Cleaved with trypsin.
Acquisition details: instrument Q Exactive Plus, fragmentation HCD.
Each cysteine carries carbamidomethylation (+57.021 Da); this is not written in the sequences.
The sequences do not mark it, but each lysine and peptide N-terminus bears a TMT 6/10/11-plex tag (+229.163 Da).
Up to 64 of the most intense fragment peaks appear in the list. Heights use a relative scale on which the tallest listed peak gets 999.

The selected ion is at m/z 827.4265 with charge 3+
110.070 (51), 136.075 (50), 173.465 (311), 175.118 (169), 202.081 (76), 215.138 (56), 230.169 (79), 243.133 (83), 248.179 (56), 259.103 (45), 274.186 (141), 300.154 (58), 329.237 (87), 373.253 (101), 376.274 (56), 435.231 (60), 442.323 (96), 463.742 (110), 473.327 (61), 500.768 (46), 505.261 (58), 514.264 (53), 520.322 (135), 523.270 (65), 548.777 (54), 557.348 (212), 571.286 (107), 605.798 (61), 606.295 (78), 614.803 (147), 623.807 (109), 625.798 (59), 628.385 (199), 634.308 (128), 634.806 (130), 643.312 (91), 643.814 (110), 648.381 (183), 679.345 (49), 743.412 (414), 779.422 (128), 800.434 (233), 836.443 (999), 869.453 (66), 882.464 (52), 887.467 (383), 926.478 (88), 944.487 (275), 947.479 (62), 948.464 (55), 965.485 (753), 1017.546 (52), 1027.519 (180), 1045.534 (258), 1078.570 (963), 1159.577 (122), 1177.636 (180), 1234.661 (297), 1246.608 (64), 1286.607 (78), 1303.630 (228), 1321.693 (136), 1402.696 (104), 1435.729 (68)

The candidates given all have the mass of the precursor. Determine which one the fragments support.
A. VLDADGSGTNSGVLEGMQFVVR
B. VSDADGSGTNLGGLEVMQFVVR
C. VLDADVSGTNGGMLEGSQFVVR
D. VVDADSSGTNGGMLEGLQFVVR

A. Counting the matched b and y ions gives 26 for A, 12 for B, 10 for C and 6 for D.

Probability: 0.99
Ions assigned:
175.12	y1
274.19	y2
373.25	y3
520.32	y4
648.38	y5
779.42	y6
836.44	y7
965.49	y8
1078.57	y9
1177.64	y10
1234.66	y11
1321.69	y12
1435.73	y13
329.24	b1
442.32	b2
557.35	b3
628.39	b4
743.41	b5
800.43	b6
887.47	b7
944.49	b8
1045.53	b9
1159.58	b10
1246.61	b11
1303.63	b12
1402.70	b13
947.48	y8-H2O
948.46	y8-NH3
869.45	b7-H2O
926.48	b8-H2O
1027.52	b9-H2O
1286.61	b12-NH3
1017.55	a9
202.08	int NS
215.14	int LE-CO
243.13	int LE
259.10	int NSG
300.15	int LDA
230.17	cleaved tag